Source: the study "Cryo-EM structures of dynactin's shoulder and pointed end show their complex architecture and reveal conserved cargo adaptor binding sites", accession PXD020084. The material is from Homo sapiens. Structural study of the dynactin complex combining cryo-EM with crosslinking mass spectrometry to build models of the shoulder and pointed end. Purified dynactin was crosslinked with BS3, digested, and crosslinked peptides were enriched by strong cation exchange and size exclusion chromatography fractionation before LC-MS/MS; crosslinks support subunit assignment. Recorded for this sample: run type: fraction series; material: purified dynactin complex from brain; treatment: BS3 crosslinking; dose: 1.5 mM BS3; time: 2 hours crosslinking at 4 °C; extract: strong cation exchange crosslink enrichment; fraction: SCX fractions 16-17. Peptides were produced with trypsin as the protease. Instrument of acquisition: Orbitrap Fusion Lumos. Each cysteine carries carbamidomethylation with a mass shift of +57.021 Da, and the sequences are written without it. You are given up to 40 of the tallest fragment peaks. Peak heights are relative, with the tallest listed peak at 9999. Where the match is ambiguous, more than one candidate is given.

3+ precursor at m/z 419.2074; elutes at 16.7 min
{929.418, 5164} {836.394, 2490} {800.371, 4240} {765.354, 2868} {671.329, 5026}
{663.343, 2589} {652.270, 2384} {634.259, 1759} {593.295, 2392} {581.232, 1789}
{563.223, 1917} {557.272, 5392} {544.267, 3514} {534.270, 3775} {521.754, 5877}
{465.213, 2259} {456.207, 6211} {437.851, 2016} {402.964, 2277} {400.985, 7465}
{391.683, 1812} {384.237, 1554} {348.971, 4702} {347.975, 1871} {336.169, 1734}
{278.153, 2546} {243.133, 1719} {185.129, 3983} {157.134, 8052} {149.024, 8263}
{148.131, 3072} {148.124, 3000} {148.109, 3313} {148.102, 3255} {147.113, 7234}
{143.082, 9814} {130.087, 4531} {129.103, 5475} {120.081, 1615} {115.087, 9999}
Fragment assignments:
147.11 y1 +K
278.15 y2 +M
534.27 y5 +NAA
671.33 y6 +H
336.17 y6++
800.37 y7 +E
929.42 y8 +E
465.21 y8++
521.75 y9++ +L
557.27 y10++ +A
143.08 b2 +AA
836.39 b8
129.10 y1-H2O
130.09 y1-NH3
391.68 y7-H2O++
456.21 y8-H2O++
115.09 a2
157.13 internal-AL-CO
185.13 internal-AL
243.13 internal-LE
Best hit: AAALEEHNAAMK (0.99)
Modifications: none
Precursor error: -1.8 ppm
Bond coverage: 9 of 11
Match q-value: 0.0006
Measured neutral mass: 1254.600 Da
Order not shown by the fragments: none